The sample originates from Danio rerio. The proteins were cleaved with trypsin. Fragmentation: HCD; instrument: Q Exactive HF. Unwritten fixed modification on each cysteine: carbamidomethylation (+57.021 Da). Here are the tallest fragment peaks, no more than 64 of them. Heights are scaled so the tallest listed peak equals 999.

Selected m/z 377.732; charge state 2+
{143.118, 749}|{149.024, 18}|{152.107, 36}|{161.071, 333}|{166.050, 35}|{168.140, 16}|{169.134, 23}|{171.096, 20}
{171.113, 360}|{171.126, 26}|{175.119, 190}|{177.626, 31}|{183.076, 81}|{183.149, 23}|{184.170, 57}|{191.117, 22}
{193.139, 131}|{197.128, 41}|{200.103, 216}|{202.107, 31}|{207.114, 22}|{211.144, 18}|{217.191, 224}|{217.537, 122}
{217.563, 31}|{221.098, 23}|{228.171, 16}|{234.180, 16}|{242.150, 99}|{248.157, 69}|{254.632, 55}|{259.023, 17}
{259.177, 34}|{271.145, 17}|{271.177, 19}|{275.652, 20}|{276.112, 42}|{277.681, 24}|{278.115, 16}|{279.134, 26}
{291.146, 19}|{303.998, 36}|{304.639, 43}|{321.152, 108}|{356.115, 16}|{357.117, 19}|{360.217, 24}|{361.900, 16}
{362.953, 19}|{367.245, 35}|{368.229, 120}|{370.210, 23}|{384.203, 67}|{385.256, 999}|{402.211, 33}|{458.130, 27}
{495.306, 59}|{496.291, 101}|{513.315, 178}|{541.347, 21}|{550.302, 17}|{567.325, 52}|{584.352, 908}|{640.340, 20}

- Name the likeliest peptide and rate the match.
  GLAQPIR
Reliability: 85%

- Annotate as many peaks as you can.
  a2 143.12 | b2 171.11 | y1 175.12 | internal-PI-CO 183.15 | internal-AQ 200.10 | internal-PI 211.14 | b3 242.15 | y2-NH3 271.18 | y3-H2O 367.25 | y3-NH3 368.23 | b4 370.21 | y3 385.26 | y4-H2O 495.31 | y4-NH3 496.29 | y4 513.32 | y5-NH3 567.33 | y5 584.35

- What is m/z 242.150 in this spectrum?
  mz=242.150; ion=b3; description=the first 3 residues (GLA), charge 1+

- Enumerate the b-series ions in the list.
  b2, b3 and b4.